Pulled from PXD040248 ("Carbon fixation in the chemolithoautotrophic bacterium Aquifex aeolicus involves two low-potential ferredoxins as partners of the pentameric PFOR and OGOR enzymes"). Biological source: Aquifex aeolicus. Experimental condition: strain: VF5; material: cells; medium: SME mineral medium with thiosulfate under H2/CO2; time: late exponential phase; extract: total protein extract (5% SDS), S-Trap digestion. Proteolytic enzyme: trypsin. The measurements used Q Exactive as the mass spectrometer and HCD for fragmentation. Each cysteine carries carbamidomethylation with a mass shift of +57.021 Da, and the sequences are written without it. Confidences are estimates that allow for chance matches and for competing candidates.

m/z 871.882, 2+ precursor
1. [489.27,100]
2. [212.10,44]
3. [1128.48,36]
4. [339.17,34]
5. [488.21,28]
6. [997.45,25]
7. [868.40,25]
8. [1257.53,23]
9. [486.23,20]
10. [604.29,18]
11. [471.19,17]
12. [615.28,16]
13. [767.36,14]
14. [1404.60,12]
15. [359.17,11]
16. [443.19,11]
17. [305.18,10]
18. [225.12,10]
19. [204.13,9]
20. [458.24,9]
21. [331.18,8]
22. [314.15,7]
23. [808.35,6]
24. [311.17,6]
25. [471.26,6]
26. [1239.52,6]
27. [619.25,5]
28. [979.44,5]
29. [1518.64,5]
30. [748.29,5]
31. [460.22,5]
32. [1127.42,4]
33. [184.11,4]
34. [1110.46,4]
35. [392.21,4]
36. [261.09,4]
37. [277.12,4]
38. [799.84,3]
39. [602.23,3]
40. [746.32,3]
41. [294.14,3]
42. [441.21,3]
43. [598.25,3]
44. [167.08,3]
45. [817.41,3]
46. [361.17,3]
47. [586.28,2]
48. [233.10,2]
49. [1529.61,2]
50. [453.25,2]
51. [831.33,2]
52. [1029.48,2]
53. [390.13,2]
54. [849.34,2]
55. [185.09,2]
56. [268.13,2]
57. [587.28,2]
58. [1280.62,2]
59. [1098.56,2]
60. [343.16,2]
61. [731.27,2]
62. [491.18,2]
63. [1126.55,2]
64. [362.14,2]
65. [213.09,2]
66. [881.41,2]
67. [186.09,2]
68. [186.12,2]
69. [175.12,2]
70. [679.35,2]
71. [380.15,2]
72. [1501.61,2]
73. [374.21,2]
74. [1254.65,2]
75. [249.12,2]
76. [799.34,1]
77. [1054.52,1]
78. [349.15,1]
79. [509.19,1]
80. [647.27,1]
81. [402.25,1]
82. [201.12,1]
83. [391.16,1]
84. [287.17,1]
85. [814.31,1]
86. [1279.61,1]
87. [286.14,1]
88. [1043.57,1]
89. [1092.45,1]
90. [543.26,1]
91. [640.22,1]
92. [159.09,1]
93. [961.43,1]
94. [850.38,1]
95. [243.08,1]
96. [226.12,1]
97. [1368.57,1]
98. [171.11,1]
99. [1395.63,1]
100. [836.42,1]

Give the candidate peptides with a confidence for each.
[+27.9949]-VPNFEMETYDPSTGK
Estimated probability: 90%

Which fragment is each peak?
[(167.08, "int PS-18"), (184.11, "int PN-28"), (185.09, "int PS"), (186.12, "y2-18"), (204.13, "y2"), (212.10, "int PN"), (213.09, "int DP"), (225.12, "b2"), (233.10, "int EM-28"), (243.08, "int EM-18"), (249.12, "int FE-28"), (261.09, "int EM"), (268.13, "int PST-18"), (277.12, "int FE"), (286.14, "int PST"), (287.17, "y3-18"), (305.18, "y3"), (311.17, "a3"), (339.17, "b3"), (343.16, "int PSTG"), (359.17, "int PNF"), (362.14, "int MET"), (374.21, "y4-18"), (380.15, "int TYD"), (390.13, "int EME"), (391.16, "int NFE"), (392.21, "y4"), (458.24, "a4"), (471.26, "y5-18"), (486.23, "b4"), (488.21, "int PNFE"), (489.27, "y5"), (491.18, "int EMET"), (509.19, "int ETYD"), (586.28, "y6-18"), (587.28, "a5"), (598.25, "b5-17"), (604.29, "y6"), (615.28, "b5"), (619.25, "int PNFEM"), (746.32, "b6"), (748.29, "int PNFEME"), (767.36, "y7"), (799.34, "y14-18(2+)"), (799.84, "y14-17(2+)"), (808.35, "y14(2+)"), (868.40, "y8"), (979.44, "y9-18"), (997.45, "y9"), (1128.48, "y10"), (1239.52, "y11-18"), (1257.53, "y11"), (1404.60, "y12"), (1501.61, "y13-17"), (1518.64, "y13")]

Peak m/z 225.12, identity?
Peak at m/z 225.12, assigned b2: the first 2 residues (VP), charge 1+.